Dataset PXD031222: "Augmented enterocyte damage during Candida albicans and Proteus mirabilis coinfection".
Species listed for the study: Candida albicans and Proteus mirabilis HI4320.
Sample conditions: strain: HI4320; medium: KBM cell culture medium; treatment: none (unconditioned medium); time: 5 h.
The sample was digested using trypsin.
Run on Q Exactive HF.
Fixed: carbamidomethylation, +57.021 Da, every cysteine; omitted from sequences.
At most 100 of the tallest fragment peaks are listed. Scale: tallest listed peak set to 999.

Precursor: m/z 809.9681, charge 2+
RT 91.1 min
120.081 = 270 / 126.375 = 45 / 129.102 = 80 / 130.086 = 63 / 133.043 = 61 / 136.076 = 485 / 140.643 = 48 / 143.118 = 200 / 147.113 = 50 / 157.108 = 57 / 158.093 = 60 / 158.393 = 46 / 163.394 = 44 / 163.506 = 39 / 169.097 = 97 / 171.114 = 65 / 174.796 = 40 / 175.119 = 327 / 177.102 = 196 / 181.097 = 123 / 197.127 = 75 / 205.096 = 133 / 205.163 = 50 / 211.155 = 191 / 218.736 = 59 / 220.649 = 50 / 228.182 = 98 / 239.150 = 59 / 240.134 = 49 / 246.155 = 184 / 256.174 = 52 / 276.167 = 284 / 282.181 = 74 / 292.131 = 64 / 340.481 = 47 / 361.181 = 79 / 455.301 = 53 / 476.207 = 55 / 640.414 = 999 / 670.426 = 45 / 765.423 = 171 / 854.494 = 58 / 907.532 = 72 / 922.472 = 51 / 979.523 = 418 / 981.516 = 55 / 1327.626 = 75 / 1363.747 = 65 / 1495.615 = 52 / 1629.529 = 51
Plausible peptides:
* RVPLSPDVDPAILAR (90%)
PTMs: none; Molecular formula: C72H123N21O21; Calculated mass: 1617.9202 Da; Backbone bonds with an ion: 5 of 14; From protein: ATP-dependent zinc metalloprotease FtsH (ftsH, B4F2B3); Position in protein: 337-351; Species: Proteus mirabilis; Measured neutral mass: 1617.922 Da; Order not shown by the fragments: R1-V2, P3-D7, V8-D9, P10-L13
Fragment matches: 640.414 y6 | 979.523 b9 | 175.119 y1 | 246.155 y2 | 765.423 b7 | 228.182 a2 | 169.097 PA internal | 197.127 VP internal | 282.181 PAI internal | 1363.747 y13 | 158.093 y1-NH3 | 239.150 b2-NH3 | 854.494 y8 | 157.108 y1-H2O | 455.301 y4-NH3 | 256.174 b2